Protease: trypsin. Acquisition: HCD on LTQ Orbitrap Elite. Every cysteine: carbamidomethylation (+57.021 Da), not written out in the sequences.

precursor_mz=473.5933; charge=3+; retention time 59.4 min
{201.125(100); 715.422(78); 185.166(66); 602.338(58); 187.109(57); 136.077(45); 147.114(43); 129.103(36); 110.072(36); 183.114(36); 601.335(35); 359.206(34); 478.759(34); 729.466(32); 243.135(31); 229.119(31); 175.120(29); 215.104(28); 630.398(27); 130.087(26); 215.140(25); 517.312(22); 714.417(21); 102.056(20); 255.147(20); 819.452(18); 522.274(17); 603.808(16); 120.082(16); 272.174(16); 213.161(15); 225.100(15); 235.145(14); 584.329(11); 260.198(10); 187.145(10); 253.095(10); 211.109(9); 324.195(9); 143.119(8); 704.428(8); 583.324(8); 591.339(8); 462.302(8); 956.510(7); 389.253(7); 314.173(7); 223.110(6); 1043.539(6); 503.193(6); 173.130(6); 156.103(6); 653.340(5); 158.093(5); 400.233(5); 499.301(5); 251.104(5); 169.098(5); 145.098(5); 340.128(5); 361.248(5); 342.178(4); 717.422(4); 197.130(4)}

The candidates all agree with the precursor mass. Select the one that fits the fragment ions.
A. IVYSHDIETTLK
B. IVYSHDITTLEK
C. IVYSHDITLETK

Option A, IVYSHDIETTLK. How many b and y ions match? 13 for A, 11 for B and 11 for C.

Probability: 99%
Peak labels: 102.056 immonium E; 110.072 immonium H; 129.103 y1-H2O; 130.087 y1-NH3; 136.077 immonium Y; 147.114 y1; 185.166 a2; 213.161 b2; 260.198 y2; 340.128 int SHD; 361.248 y3; 478.759 y8 2+; 503.193 int YSHD; 522.274 y9 2+; 591.339 y5; 603.808 y10 2+; 653.340 y11 2+; 704.428 y6; 819.452 y7; 956.510 y8; 1043.539 y9